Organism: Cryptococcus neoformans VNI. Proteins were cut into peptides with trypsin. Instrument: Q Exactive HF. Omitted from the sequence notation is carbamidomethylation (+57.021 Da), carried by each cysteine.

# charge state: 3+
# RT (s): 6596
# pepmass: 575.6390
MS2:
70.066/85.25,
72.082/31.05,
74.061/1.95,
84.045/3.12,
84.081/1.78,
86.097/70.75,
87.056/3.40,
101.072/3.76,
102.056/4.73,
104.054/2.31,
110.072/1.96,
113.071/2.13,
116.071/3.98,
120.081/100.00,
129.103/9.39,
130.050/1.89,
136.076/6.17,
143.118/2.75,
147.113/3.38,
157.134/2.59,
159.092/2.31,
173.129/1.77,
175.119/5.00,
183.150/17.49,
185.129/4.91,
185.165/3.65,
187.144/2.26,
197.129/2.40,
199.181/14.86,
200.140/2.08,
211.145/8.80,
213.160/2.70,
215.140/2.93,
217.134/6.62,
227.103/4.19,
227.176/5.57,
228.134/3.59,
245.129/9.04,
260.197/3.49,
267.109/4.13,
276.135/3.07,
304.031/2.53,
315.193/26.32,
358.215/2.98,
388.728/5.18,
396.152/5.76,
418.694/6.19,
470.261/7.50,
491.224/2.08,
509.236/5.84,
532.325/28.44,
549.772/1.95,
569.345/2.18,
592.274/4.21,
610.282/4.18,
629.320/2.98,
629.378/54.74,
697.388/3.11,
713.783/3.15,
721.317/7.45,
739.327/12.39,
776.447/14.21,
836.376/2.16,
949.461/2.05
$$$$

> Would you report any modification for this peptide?
None to report.

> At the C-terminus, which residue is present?
The residue is arginine (R).

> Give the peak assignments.
175.119 is y(1)+ +R, 532.325 is y(4)+ +PFL, 629.378 is y(5)+ +P, 315.193 is y(5)++, 776.447 is y(6)+ +F, 388.728 is y(6)++, 267.109 is b(2)+ +EH, 396.152 is b(3)+ +E, 509.236 is b(4)+ +L, 610.282 is b(5)+ +T, 739.327 is b(6)+ +E, 836.376 is b(7)+ +P, 418.694 is b(7)++, 949.461 is b(8)+ +I, 491.224 is b(4)-H2O+, 592.274 is b(5)-H2O+, 721.317 is b(6)-H2O+, 102.056 is a(1)+, 183.150 is internal PI-CO, 187.144 is internal LT-CO, 197.129 is internal LT-H2O, 211.145 is internal PI, 215.140 is internal LT, 217.134 is internal FP-CO, 227.103 is internal EP, 245.129 is internal FP, 358.215 is internal PIF, 70.066 is imm P, 74.061 is imm T, 84.045 is imm E-H2O, 86.097 is imm L/I, 110.072 is imm H, 120.081 is imm F

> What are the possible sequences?
EHELTEPIFPPFLR, 99%

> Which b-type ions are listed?
b2, b3, b4, b5, b6, b7 and b8.

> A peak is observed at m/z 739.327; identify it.
Ion b(6)+ is the peak at m/z 739.327: the first 6 residues (EHELTE), charge 1+.